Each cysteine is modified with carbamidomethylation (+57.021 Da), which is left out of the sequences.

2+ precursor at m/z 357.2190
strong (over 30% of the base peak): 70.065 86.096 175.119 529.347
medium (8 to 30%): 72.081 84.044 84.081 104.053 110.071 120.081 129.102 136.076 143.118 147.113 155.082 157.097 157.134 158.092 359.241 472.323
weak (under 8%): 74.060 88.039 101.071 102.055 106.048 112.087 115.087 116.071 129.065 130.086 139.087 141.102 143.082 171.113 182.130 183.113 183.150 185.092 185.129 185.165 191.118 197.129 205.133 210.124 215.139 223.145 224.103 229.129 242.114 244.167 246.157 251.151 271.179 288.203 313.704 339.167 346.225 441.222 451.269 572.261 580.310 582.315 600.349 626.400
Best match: SPGLLAR, very high, 99%
Calculated monoisotopic mass: 712.4232 Da
Matched intensity: 57%
Bond coverage: 6 of 6
Source protein: PhoD-like phosphatase metallophosphatase domain-containing protein (TGME49_252380, S8GTI2)
Location: 476-482
Residues whose order the peaks leave open: none
Interpreted peaks: 175.12 is y1, 246.16 is y2, 359.24 is y3, 472.32 is y4, 529.35 is y5, 626.40 is y6, 313.70 is y6++, 185.09 is b2, 242.11 is b3, 158.09 is y1-NH3, 229.13 is y2-NH3, 224.10 is b3-H2O, 157.10 is a2, 143.12 is GL-CO internal, 155.08 is PG internal, 157.13 is LA-CO internal, 171.11 is GL internal, 185.13 is LA internal, 70.07 is imm P, 86.10 is imm L/I, 112.09 is imm R-NH3

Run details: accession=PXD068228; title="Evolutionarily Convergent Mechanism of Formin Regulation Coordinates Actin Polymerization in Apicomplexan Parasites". This one is from Toxoplasma gondii ME49. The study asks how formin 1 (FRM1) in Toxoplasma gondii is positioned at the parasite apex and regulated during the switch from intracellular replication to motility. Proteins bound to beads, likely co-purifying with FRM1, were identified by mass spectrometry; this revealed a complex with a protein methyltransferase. Sample conditions: strain: ME49; extract: in-gel tryptic digest. Cleaved with trypsin. These spectra were measured on Orbitrap Eclipse.